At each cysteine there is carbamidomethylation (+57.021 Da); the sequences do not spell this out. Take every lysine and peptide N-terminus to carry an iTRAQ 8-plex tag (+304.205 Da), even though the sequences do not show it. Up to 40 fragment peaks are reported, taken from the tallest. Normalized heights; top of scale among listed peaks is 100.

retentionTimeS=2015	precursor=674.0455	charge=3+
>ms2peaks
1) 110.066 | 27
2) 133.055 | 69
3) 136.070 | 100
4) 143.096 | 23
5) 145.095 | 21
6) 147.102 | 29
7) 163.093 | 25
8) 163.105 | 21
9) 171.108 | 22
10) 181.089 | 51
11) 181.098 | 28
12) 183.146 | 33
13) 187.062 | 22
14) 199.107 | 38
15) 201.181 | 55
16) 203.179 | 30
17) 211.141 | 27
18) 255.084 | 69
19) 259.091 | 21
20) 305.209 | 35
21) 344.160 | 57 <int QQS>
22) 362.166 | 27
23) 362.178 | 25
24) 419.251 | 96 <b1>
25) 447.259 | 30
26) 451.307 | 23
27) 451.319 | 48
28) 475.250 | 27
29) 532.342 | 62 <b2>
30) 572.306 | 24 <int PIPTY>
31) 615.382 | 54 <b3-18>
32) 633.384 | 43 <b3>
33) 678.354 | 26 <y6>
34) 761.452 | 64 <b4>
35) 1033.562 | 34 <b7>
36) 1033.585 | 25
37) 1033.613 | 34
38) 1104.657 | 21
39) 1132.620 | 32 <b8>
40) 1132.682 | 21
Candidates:
1. NLTQQSGVPIPTYLAN [90%]
PTMs: only the fixed ones | Formula: C83[13C]7H146N23[15N]O28 | Cleavages seen: 7 of 15 | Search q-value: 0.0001 | Precursor neutral mass: 2019.115 Da | Residues whose order the peaks leave open: Q5-G7, P9-I10, P11-N16

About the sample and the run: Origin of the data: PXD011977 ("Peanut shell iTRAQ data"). Source organism: Arachis hypogaea. The sample: run type: fraction series; material: shell; extract: high-pH reversed-phase peptide fraction; itraq channels: mixed treatment conditions. Proteins were proteolysed with trypsin. Spectra from TripleTOF 5600.